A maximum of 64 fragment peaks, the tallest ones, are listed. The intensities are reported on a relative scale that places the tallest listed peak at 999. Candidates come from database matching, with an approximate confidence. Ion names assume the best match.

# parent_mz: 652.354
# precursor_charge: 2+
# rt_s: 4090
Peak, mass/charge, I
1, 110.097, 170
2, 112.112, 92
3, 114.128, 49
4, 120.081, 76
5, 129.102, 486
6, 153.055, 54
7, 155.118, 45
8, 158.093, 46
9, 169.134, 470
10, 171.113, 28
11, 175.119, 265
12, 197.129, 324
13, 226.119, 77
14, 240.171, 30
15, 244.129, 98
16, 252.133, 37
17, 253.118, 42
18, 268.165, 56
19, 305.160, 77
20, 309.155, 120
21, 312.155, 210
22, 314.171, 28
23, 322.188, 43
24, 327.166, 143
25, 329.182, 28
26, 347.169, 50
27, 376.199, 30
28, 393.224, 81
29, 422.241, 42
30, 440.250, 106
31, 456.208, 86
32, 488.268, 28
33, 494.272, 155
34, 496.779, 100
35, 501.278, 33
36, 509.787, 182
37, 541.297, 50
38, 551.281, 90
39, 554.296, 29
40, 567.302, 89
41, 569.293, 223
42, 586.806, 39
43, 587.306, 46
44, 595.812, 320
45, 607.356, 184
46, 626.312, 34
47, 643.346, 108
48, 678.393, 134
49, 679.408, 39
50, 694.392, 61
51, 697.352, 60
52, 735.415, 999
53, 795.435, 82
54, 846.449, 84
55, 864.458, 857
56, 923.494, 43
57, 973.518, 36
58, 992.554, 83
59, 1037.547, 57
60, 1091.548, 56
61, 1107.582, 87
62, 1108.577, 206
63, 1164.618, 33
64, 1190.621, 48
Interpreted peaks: none
Candidate: unidentified
Observed mass: 1302.693 Da

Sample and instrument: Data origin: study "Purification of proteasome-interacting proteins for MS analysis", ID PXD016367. Source organism: Homo sapiens. Conditions of this sample: strain: HCT116; material: cells; genotype: PSMD6-EGFP-3xFLAG knock-in (homozygous); treatment: formaldehyde cross-linking 0.2%; extract: anti-FLAG pull-down, FLAG peptide elution. Proteins were cut into peptides with trypsin. Acquisition details: instrument Q Exactive, fragmentation HCD.